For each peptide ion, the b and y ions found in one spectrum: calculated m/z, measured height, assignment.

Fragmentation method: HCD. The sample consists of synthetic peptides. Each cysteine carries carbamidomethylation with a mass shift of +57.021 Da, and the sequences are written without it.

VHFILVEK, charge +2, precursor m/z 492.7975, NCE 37
x=147.113 y=39 <y1>
x=237.135 y=100 <b2>
x=276.155 y=30 <y2>
x=375.224 y=27 <y3>
x=384.203 y=49 <b3>
x=443.263 y=38 <y7^2+>
x=488.308 y=21 <y4>
x=497.287 y=20 <b4>
x=601.392 y=15 <y5>
x=610.371 y=25 <b5>
x=709.440 y=3 <b6>
x=748.460 y=29 <y6>
x=885.519 y=2 <y7>

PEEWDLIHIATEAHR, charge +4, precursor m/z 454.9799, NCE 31
x=156.593 y=19 <y2^2+>
x=175.119 y=34 <y1>
x=192.111 y=42 <y3^2+>
x=227.103 y=43 <b2>
x=256.632 y=4 <y4^2+>
x=307.156 y=9 <y5^2+>
x=312.167 y=76 <y8^3+>
x=312.178 y=76 <y2>
x=342.675 y=12 <y6^2+>
x=349.861 y=8 <y9^3+>
x=356.145 y=32 <b3>
x=383.215 y=65 <y3>
x=387.556 y=13 <y10^3+>
x=399.217 y=16 <y7^2+>
x=467.746 y=100 <y8^2+>
x=487.925 y=4 <y12^3+>
x=510.743 y=40 <b8^2+>
x=512.258 y=33 <y4>
x=524.288 y=28 <y9^2+>
x=542.225 y=9 <b4>
x=567.285 y=11 <b9^2+>
x=580.830 y=23 <y10^2+>
x=602.803 y=15 <b10^2+>
x=613.305 y=43 <y5>
x=638.344 y=56 <y11^2+>
x=653.327 y=8 <b11^2+>
x=657.251 y=50 <b5>
x=684.342 y=85 <y6>
x=717.849 y=6 <b12^2+>
x=731.383 y=31 <y12^2+>
x=770.336 y=21 <b6>
x=797.426 y=47 <y7>
x=883.420 y=7 <b7>
x=934.485 y=14 <y8>
x=1020.479 y=4 <b8>

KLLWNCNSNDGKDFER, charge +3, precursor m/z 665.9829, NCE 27
x=175.119 y=37 <y1>
x=242.186 y=17 <b2>
x=304.162 y=8 <y2>
x=355.270 y=21 <b3>
x=376.190 y=25 <y6^2+>
x=433.704 y=9 <y7^2+>
x=451.230 y=25 <y3>
x=508.753 y=4 <b8^2+>
x=534.241 y=9 <y9^2+>
x=541.350 y=11 <b4>
x=565.774 y=5 <b9^2+>
x=566.257 y=49 <y4>
x=591.263 y=6 <y10^2+>
x=623.288 y=12 <b10^2+>
x=671.278 y=20 <y11^2+>
x=728.299 y=50 <y12^2+>
x=751.373 y=28 <y6>
x=773.359 y=8 <b13^2+>
x=815.423 y=8 <b6>
x=821.339 y=68 <y13^2+>
x=866.400 y=15 <y7>
x=877.881 y=100 <y14^2+>
x=911.415 y=5 <b15^2+>
x=929.466 y=6 <b7>
x=934.423 y=48 <y15^2+>
x=980.443 y=15 <y8>
x=1067.475 y=10 <y9>
x=1455.592 y=5 <y12>

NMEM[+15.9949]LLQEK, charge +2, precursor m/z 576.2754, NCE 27
x=147.113 y=11 <y1>
x=246.091 y=39 <b2>
x=276.155 y=16 <y2>
x=375.133 y=18 <b3>
x=389.212 y=2 <y6^2+>
x=404.214 y=28 <y3>
x=453.734 y=3 <y7^2+>
x=517.298 y=27 <y4>
x=519.254 y=19 <y8^2+>
x=522.169 y=9 <b4>
x=630.382 y=27 <y5>
x=635.253 y=7 <b5>
x=748.337 y=6 <b6>
x=777.417 y=41 <y6>
x=876.395 y=2 <b7>
x=906.460 y=100 <y7>
x=1037.501 y=4 <y8>

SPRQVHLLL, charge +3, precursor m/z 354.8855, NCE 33
x=132.102 y=41 <y1>
x=235.130 y=4 <b4^2+>
x=245.186 y=3 <y2>
x=341.193 y=4 <b3>
x=353.193 y=100 <b6^2+>
x=409.735 y=12 <b7^2+>
x=469.252 y=14 <b4>
x=568.320 y=94 <b5>
x=705.379 y=69 <b6>
x=818.463 y=4 <b7>

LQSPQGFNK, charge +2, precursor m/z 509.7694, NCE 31
x=147.113 y=4 <y1>
x=242.150 y=48 <b2>
x=261.156 y=8 <y2>
x=329.182 y=12 <b3>
x=345.682 y=12 <y6^2+>
x=389.198 y=1 <y7^2+>
x=408.224 y=5 <y3>
x=453.227 y=1 <y8^2+>
x=465.246 y=21 <y4>
x=593.304 y=5 <y5>
x=690.357 y=51 <y6>
x=777.389 y=100 <y7>
x=905.448 y=5 <y8>

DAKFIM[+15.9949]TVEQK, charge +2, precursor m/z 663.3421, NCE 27
x=147.113 y=24 <y1>
x=187.071 y=4 <b2>
x=275.171 y=33 <y2>
x=315.166 y=21 <b3>
x=404.214 y=20 <y3>
x=412.205 y=2 <b7^2+>
x=461.739 y=2 <b8^2+>
x=462.235 y=56 <b4>
x=503.282 y=9 <y4>
x=506.263 y=2 <y8^2+>
x=526.260 y=3 <b9^2+>
x=570.310 y=90 <y9^2+>
x=575.319 y=28 <b5>
x=590.289 y=6 <b10^2+>
x=604.330 y=19 <y5>
x=605.829 y=90 <y10^2+>
x=722.354 y=12 <b6>
x=751.365 y=42 <y6>
x=823.402 y=4 <b7>
x=864.450 y=63 <y7>
x=922.470 y=12 <b8>
x=1011.518 y=100 <y8>
x=1051.513 y=25 <b9>
x=1139.613 y=5 <y9>
x=1179.571 y=9 <b10>

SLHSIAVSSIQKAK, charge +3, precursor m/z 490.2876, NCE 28
x=147.113 y=13 <y1>
x=201.123 y=16 <b2>
x=218.150 y=8 <y2>
x=237.655 y=2 <y4^2+>
x=294.197 y=11 <y5^2+>
x=305.171 y=5 <b6^2+>
x=337.713 y=18 <y6^2+>
x=338.182 y=20 <b3>
x=346.245 y=13 <y3>
x=354.706 y=14 <b7^2+>
x=381.229 y=47 <y7^2+>
x=398.222 y=7 <b8^2+>
x=425.214 y=10 <b4>
x=430.764 y=9 <y8^2+>
x=441.738 y=2 <b9^2+>
x=466.282 y=8 <y9^2+>
x=474.303 y=46 <y4>
x=522.824 y=5 <y10^2+>
x=538.298 y=14 <b5>
x=562.309 y=3 <b11^2+>
x=566.340 y=34 <y11^2+>
x=587.388 y=30 <y5>
x=609.336 y=100 <b6>
x=626.356 y=14 <b12^2+>
x=634.870 y=72 <y12^2+>
x=661.875 y=5 <b13^2+>
x=674.420 y=47 <y6>
x=708.404 y=34 <b7>
x=761.452 y=85 <y7>
x=795.436 y=7 <b8>
x=860.520 y=7 <y8>
x=882.468 y=5 <b9>
x=931.557 y=7 <y9>
x=1044.641 y=2 <y10>
x=1123.611 y=1 <b11>
x=1131.673 y=2 <y11>

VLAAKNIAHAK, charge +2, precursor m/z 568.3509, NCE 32
x=147.113 y=100 <y1>
x=213.160 y=29 <b2>
x=218.150 y=45 <y2>
x=284.197 y=27 <b3>
x=462.275 y=43 <y9^2+>
x=518.817 y=35 <y10^2+>
x=852.505 y=25 <y8>
x=923.542 y=39 <y9>

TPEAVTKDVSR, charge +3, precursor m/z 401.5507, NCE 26
x=175.119 y=6 <y1>
x=199.108 y=10 <b2>
x=262.151 y=5 <y2>
x=302.674 y=6 <y5^2+>
x=353.198 y=5 <y6^2+>
x=361.219 y=10 <y3>
x=399.187 y=4 <b4>
x=402.732 y=9 <y7^2+>
x=438.251 y=22 <y8^2+>
x=476.246 y=29 <y4>
x=498.256 y=4 <b5>
x=502.772 y=49 <y9^2+>
x=551.299 y=100 <y10^2+>
x=604.341 y=5 <y5>
x=705.389 y=10 <y6>
x=804.457 y=3 <y7>
x=875.495 y=3 <y8>

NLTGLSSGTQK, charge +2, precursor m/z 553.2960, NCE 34
x=147.113 y=9 <y1>
x=228.134 y=35 <b2>
x=275.171 y=8 <y2>
x=329.182 y=10 <b3>
x=376.219 y=6 <y3>
x=386.203 y=2 <b4>
x=433.241 y=9 <y4>
x=499.287 y=2 <b5>
x=520.273 y=18 <y5>
x=607.305 y=39 <y6>
x=720.389 y=12 <y7>
x=777.410 y=55 <y8>
x=878.458 y=100 <y9>

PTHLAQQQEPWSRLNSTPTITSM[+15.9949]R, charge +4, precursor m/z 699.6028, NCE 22
x=199.108 y=4 <b2>
x=255.621 y=1 <y4^2+>
x=312.163 y=3 <y5^2+>
x=322.154 y=1 <y2>
x=324.677 y=2 <b6^2+>
x=336.167 y=2 <b3>
x=388.706 y=7 <b7^2+>
x=409.186 y=7 <y3>
x=411.213 y=100 <y7^2+>
x=449.251 y=4 <b4>
x=452.735 y=22 <b8^2+>
x=461.737 y=5 <y8^2+>
x=505.253 y=1 <y9^2+>
x=510.234 y=22 <y4>
x=517.257 y=82 <b9^2+>
x=520.288 y=5 <b5>
x=520.595 y=1 <b13^3+>
x=558.290 y=1 <b14^3+>
x=565.783 y=3 <b10^2+>
x=588.302 y=23 <y15^3+>
x=596.304 y=6 <b15^3+>
x=623.318 y=10 <y5>
x=625.315 y=7 <b16^3+>
x=631.316 y=2 <y16^3+>
x=648.346 y=7 <b6>
x=658.823 y=1 <b11^2+>
x=658.998 y=9 <b17^3+>
x=674.002 y=1 <y17^3+>
x=691.348 y=16 <b18^3+>
x=702.339 y=1 <b12^2+>
x=716.688 y=1 <y18^3+>
x=724.366 y=9 <y6>
x=725.031 y=3 <b19^3+>
x=740.383 y=2 <y13^2+>
x=759.374 y=2 <y19^3+>
x=762.726 y=1 <b20^3+>
x=776.405 y=5 <b7>
x=780.389 y=1 <b13^2+>
x=796.408 y=1 <b21^3+>
x=821.419 y=45 <y7>
x=833.422 y=4 <y14^2+>
x=836.931 y=2 <b14^2+>
x=874.431 y=2 <b23^3+>
x=881.949 y=68 <y15^2+>
x=893.953 y=4 <b15^2+>
x=904.464 y=3 <b8>
x=922.466 y=1 <y8>
x=937.469 y=7 <b16^2+>
x=946.470 y=9 <y16^2+>
x=987.993 y=29 <b17^2+>
x=1009.498 y=1 <y9>
x=1010.499 y=3 <y17^2+>
x=1033.506 y=10 <b9>
x=1087.043 y=3 <b19^2+>

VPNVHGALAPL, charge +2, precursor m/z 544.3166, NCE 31
x=132.102 y=1 <y1>
x=197.128 y=1 <b2>
x=229.155 y=100 <y2>
x=300.192 y=6 <y3>
x=311.171 y=3 <b3>
x=338.182 y=2 <b7^2+>
x=394.724 y=3 <b8^2+>
x=410.240 y=2 <b4>
x=430.243 y=2 <b9^2+>
x=478.769 y=1 <b10^2+>
x=494.782 y=1 <y10^2+>
x=547.299 y=5 <b5>
x=604.320 y=2 <b6>
x=675.357 y=12 <b7>
x=788.441 y=19 <b8>
x=859.478 y=38 <b9>
x=988.557 y=1 <y10>

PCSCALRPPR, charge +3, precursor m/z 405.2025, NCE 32
x=175.119 y=16 <y1>
x=258.091 y=4 <b2>
x=272.172 y=4 <y2>
x=355.227 y=1 <y6^2+>
x=369.224 y=17 <y3>
x=435.242 y=3 <y7^2+>
x=478.758 y=41 <y8^2+>
x=558.774 y=100 <y9^2+>